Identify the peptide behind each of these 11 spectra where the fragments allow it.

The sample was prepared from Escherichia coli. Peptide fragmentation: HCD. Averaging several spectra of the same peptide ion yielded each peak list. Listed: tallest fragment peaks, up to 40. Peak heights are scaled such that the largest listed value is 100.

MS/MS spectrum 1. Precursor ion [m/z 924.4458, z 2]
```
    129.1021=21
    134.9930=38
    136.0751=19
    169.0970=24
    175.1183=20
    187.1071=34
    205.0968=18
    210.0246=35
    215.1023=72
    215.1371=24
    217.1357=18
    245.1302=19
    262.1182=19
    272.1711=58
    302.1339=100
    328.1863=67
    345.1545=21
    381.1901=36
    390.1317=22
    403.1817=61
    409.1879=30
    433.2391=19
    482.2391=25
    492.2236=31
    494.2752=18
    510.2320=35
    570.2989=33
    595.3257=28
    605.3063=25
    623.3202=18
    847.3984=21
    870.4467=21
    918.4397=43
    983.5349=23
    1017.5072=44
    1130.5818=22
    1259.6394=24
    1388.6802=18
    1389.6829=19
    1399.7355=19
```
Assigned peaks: 433.2391 (y4) | 570.2989 (y5 +H) | 215.1023 (b2 +DV) | 328.1863 (b3 +L) | 129.1021 (y1-H2O) | 187.1071 (a2) | 390.1317 (internal MEE) | 136.0751 (Y immonium)
Best hit: DVLMEEIVAN[Deamidated]YHANTK
Chance of being right: 90%

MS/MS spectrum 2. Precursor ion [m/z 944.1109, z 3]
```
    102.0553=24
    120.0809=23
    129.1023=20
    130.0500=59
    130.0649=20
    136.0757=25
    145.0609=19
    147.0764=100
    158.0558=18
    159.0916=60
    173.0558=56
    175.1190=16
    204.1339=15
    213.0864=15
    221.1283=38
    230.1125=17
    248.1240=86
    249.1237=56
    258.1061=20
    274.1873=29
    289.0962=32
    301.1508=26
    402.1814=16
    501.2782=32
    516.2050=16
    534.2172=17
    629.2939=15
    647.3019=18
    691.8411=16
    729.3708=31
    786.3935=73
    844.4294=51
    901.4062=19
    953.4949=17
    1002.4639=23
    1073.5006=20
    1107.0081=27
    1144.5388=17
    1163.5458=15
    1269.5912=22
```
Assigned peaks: 147.0764 (y1 +Q) | 248.1240 (y2 +T) | 534.2172 (b4) | 647.3019 (b5 +I) | 1107.0081 (b18 2+) | 1163.5458 (b19 2+ +I) | 130.0500 (y1-NH3) | 230.1125 (y2-H2O) | 301.1508 (y3-H2O) | 1002.4639 (y17-NH3 2+) | 516.2050 (b4-H2O) | 629.2939 (b5-H2O) | 102.0553 (a1) | 249.1237 (a2) | 213.0864 (internal DP) | 258.1061 (internal EQ) | 120.0809 (F immonium) | 136.0757 (Y immonium) | 159.0916 (W immonium)
Best hit: EFEQIYPKPGWVEHDPMEIWATQ
Chance of being right: 90%

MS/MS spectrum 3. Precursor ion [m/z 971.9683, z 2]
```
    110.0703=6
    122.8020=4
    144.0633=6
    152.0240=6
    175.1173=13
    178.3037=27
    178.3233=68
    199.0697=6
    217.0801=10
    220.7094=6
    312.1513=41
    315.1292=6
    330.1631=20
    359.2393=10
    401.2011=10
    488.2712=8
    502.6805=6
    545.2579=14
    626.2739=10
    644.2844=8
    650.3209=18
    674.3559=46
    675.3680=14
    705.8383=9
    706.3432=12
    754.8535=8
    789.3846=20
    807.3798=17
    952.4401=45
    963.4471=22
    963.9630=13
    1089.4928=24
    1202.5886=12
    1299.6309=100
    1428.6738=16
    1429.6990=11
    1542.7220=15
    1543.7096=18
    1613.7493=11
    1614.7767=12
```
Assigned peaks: 175.1173 (y1 +R) | 359.2393 (y3 +AL) | 488.2712 (y4 +E) | 674.3559 (y5 +W) | 789.3846 (y6 +D) | 952.4401 (y7 +Y) | 1089.4928 (y8 +H) | 545.2579 (y8 2+) | 1202.5886 (y9 +L) | 1299.6309 (y10 +P) | 650.3209 (y10 2+) | 1428.6738 (y11 +E) | 1542.7220 (y12 +N) | 1613.7493 (y13 +A) | 807.3798 (y13 2+) | 217.0801 (b2 +DT) | 330.1631 (b3 +I) | 401.2011 (b4 +A) | 644.2844 (b6 +NE) | 705.8383 (y11-H2O 2+) | 706.3432 (y11-NH3 2+) | 199.0697 (b2-H2O) | 312.1513 (b3-H2O) | 626.2739 (b6-H2O) | 963.4471 (p-NH3 2+) | 315.1292 (internal ANE) | 110.0703 (H immonium) | 675.3680 (y5 M+1) | 963.9630 (p-NH3 2+ M+1) | 1429.6990 (y11 M+1) | 1543.7096 (y12 M+1) | 1614.7767 (y13 M+1)
Best hit: DTIANEPLHYDWEALR
Chance of being right: 99%

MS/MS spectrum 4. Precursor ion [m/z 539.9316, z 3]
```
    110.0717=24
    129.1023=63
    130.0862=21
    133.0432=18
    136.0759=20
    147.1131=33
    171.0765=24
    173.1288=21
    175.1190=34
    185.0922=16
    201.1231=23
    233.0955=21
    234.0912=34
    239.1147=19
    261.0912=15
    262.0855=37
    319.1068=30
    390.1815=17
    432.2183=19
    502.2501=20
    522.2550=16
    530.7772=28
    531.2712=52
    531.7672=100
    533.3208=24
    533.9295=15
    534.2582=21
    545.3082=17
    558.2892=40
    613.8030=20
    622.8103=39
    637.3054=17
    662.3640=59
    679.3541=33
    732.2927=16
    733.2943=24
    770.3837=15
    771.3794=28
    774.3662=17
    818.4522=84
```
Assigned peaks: 175.1190 (y1 +R) | 637.3054 (y5) | 774.3662 (y6 +H) | 558.2892 (y10 2+) | 622.8103 (y11 2+ +E) | 679.3541 (y12 2+ +I) | 261.0912 (b2 +EM) | 613.8030 (y11-H2O 2+) | 233.0955 (a2) | 533.9295 (p-H2O 3+) | 534.2582 (p-NH3 3+) | 110.0717 (H immonium) | 136.0759 (Y immonium)
Best hit: EMIEGGKVHYNGQR
Chance of being right: 90%

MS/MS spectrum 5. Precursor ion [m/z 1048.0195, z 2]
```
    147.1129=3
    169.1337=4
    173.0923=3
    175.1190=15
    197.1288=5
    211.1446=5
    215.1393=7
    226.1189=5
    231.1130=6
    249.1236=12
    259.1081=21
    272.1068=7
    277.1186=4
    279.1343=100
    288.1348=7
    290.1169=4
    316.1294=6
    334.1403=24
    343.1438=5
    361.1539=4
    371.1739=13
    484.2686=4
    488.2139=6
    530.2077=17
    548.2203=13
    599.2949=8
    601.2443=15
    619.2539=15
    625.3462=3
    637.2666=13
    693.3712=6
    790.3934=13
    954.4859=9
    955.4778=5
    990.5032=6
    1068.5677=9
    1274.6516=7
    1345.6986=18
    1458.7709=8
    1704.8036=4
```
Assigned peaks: 279.1343 (y2 +PY) | 790.3934 (y7) | 990.5032 (y9 +SL) | 1274.6516 (y12 +NGI) | 1345.6986 (y13 +A) | 1458.7709 (y14 +I) | 277.1186 (b2 +EF) | 334.1403 (b3 +G) | 637.2666 (b6 +MTA) | 259.1081 (b2-H2O) | 316.1294 (b3-H2O) | 548.2203 (b5-H2O) | 619.2539 (b6-H2O) | 249.1236 (a2) | 173.0923 (internal TA) | 211.1446 (internal LP) | 272.1068 (internal GMT-H2O) | 290.1169 (internal GMT) | 361.1539 (internal GMTA)
Best hit: EFGMTAIANGISLHGGFLPY
Chance of being right: 90%

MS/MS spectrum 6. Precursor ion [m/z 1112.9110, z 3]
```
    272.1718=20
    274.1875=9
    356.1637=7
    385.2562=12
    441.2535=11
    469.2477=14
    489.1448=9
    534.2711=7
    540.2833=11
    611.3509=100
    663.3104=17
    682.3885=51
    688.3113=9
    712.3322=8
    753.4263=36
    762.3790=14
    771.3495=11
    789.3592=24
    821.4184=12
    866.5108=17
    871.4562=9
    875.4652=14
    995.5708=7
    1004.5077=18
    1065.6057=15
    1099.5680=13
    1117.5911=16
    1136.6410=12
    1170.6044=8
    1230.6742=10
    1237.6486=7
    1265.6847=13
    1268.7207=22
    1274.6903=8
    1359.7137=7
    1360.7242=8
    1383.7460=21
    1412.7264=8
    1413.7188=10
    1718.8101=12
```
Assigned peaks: 272.1718 (y2 +PR) | 385.2562 (y3 +L) | 611.3509 (y5 +PE) | 682.3885 (y6 +A) | 753.4263 (y7 +A) | 866.5108 (y8 +L) | 1065.6057 (y10 +AQ) | 1136.6410 (y11 +A) | 1265.6847 (y12 +E) | 1274.6903 (y24 2+) | 688.3113 (b6) | 789.3592 (b7 +T) | 771.3495 (b7-H2O)
Best hit: ELWAGMTPPLLSSFEIDALEAAQLAAPELPR
Chance of being right: 90%

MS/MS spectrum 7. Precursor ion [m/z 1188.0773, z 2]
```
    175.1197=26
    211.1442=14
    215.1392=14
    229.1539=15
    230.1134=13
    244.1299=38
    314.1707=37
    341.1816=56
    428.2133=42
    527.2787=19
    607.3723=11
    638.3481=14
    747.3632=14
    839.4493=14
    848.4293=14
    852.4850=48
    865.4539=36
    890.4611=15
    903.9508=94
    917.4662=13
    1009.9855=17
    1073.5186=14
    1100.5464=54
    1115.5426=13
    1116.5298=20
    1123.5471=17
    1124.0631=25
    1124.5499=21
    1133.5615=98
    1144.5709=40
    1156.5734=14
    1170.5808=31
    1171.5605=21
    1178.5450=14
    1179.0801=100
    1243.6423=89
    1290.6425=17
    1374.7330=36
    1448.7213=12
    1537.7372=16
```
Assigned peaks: 175.1197 (y1 +R) | 607.3723 (y4 +YRL) | 865.4539 (y6 +EE) | 747.3632 (y12 2+) | 903.9508 (y15 2+ +LAE) | 1009.9855 (y17 2+ +PD) | 1123.5471 (y19 2+ +IN) | 848.4293 (y6-NH3) | 1178.5450 (y9-NH3) | 215.1392 (a2) | 1179.0801 (p-H2O 2+) | 314.1707 (internal LAE) | 428.2133 (internal EQAV) | 1124.0631 (y19 2+ M+1) | 1124.5499 (y19 2+ M+2)
Best hit: EINPDLAEQAVSQDEEYRLR
Chance of being right: 90%

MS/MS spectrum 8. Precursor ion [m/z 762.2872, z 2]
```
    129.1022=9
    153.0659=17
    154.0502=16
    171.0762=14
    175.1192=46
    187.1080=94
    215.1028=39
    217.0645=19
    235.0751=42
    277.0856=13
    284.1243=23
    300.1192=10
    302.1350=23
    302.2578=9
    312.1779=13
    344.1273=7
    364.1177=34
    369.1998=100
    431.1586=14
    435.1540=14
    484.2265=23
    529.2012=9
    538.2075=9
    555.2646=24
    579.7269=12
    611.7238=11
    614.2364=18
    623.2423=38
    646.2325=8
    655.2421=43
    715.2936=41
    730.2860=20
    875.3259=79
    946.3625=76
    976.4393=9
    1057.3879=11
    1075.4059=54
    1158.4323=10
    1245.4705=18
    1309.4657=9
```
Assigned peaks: 175.1192 (y1 +R) | 312.1779 (y2 +H) | 369.1998 (y3 +G) | 484.2265 (y4 +D) | 555.2646 (y5 +A) | 715.2936 (y6 +C[Carbamidomethyl]) | 875.3259 (y7 +C[Carbamidomethyl]) | 946.3625 (y8 +A) | 1075.4059 (y9 +E) | 538.2075 (y9 2+) | 611.7238 (y10 2+ +M[Oxidation]) | 1309.4657 (y11 +S) | 655.2421 (y11 2+) | 215.1028 (b2 +DV) | 302.1350 (b3 +S) | 1057.3879 (y9-H2O) | 529.2012 (y9-H2O 2+) | 1158.4323 (y10-CH4SO) | 579.7269 (y10-CH4SO 2+) | 1245.4705 (y11-CH4SO) | 623.2423 (y11-CH4SO 2+) | 646.2325 (y11-H2O 2+) | 284.1243 (b3-H2O) | 431.1586 (b4-H2O) | 187.1080 (a2) | 730.2860 (p-CH4SO 2+) | 217.0645 (internal SM[Oxidation]-H2O) | 235.0751 (internal SM[Oxidation]) | 277.0856 (internal M[Oxidation]E) | 364.1177 (internal SM[Oxidation]E) | 435.1540 (internal SM[Oxidation]EA)
Best hit: DVSM[Oxidation]EAC[Carbamidomethyl]C[Carbamidomethyl]ADGHR
Chance of being right: 99%

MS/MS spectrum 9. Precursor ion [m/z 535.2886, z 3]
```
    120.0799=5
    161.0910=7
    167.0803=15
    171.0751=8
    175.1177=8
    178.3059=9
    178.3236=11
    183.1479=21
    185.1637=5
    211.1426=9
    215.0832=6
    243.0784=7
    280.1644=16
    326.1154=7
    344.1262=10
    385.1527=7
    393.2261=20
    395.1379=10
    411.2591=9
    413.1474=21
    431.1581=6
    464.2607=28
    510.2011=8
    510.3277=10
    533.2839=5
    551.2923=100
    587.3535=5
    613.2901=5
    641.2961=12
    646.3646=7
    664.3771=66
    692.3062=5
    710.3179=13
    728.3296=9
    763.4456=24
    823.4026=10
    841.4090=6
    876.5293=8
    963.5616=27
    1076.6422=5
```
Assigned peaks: 175.1177 (y1 +R) | 393.2261 (y3 +FA) | 464.2607 (y4 +A) | 551.2923 (y5 +S) | 664.3771 (y6 +I) | 763.4456 (y7 +V) | 876.5293 (y8 +L) | 963.5616 (y9 +S) | 1076.6422 (y10 +L) | 587.3535 (y11 2+ +P) | 243.0784 (b2 +E[Glu->pyro-Glu]M) | 344.1262 (b3 +T) | 431.1581 (b4 +S) | 641.2961 (b6 +PL) | 728.3296 (b7 +S) | 841.4090 (b8 +L) | 533.2839 (y5-H2O) | 646.3646 (y6-H2O) | 326.1154 (b3-H2O) | 413.1474 (b4-H2O) | 510.2011 (b5-H2O) | 710.3179 (b7-H2O) | 823.4026 (b8-H2O) | 215.0832 (a2) | 183.1479 (internal PL-CO) | 211.1426 (internal PL) | 411.2591 (internal PLSL) | 510.3277 (internal PLSLV) | 120.0799 (F immonium)
Best hit: E[Glu->pyro-Glu]MTSPLSLVISAFAR
Chance of being right: 99%

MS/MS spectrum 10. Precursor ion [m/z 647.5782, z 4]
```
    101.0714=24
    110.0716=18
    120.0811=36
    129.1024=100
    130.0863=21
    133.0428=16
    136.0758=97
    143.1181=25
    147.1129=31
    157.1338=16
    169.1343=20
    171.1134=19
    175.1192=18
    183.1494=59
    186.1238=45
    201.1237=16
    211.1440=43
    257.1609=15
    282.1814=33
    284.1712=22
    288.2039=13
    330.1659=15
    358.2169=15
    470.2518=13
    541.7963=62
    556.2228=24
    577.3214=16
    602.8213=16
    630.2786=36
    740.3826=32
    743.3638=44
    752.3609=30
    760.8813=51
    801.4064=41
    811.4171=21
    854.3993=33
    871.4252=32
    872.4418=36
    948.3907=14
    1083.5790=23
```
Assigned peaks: 147.1129 (y1 +K) | 284.1712 (y2 +H) | 470.2518 (y3 +W) | 630.2786 (y4 +C[Carbamidomethyl]) | 743.3638 (y5 +I) | 871.4252 (y6 +Q) | 752.3609 (b8) | 602.8213 (b12 2+) | 760.8813 (b15 2+ +VC[Carbamidomethyl]G) | 129.1024 (y1-H2O) | 130.0863 (y1-NH3) | 257.1609 (internal AGK) | 101.0714 (Q immonium) | 110.0716 (H immonium) | 133.0428 (C(cam) immonium)
Best hit: E[Glu->pyro-Glu]AAGKPTN[Deamidated]KPNLVC[Carbamidomethyl]GPVQIC[Carbamidomethyl]WHK
Chance of being right: 65%
Could also be: E[Glu->pyro-Glu]AAGKPTNKPN[Deamidated]LVC[Carbamidomethyl]GPVQIC[Carbamidomethyl]WHK [25%]

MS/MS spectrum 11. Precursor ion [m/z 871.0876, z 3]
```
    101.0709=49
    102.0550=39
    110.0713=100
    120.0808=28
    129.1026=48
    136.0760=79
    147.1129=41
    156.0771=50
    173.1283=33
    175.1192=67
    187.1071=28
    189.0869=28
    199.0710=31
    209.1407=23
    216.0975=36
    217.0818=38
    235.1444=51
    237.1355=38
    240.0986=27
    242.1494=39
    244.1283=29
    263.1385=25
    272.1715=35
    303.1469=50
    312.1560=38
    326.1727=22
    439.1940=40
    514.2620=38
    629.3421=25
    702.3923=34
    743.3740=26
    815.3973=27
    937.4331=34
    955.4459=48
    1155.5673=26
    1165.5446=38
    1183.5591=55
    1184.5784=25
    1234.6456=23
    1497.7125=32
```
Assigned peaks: 514.2620 (y5) | 815.3973 (y8 +TEA) | 217.0818 (b2 +ES) | 743.3740 (b6) | 955.4459 (b8 +PD) | 1183.5591 (b10 +VE) | 199.0710 (b2-H2O) | 312.1560 (b3-H2O) | 937.4331 (b8-H2O) | 1165.5446 (b10-H2O) | 102.0550 (a1) | 189.0869 (a2) | 1155.5673 (a10) | 439.1940 (internal TEAH) | 101.0709 (Q immonium) | 110.0713 (H immonium) | 1184.5784 (b10 M+1)
Best hit: ESLEQRPDVEQADVSITEAHVTGT
Chance of being right: 90%